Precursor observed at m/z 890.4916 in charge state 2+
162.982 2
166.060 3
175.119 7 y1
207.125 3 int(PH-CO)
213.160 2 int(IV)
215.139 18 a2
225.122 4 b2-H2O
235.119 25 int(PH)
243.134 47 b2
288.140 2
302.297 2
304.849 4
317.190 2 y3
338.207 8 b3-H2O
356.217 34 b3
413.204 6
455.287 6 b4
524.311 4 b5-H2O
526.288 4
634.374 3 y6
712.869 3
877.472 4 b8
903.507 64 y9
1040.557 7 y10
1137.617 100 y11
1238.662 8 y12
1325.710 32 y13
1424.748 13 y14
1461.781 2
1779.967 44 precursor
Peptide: EIIVSTPHPTAAFVAAR
Estimated probability: 0.99
Elemental formula: C81H130N22O23
Precursor mass error: +0.4 ppm
Share of listed intensity explained: 94%
Bonds covered: 10 of 16
Source protein: Iron-sulfur cluster carrier protein (salA, P50863)
Position in protein: 240-256
Species: Bacillus subtilis
Neutral mass: 1778.969 Da
Residues the ladder does not order: E1-I2, P9-A11, A12-V14

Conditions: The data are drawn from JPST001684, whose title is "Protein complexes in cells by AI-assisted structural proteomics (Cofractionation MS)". Organism(s): Bacillus subtilis subsp. subtilis str. 168. Recorded for this sample: strain: 168. The digesting enzyme was trypsin. Data were collected on Q Exactive.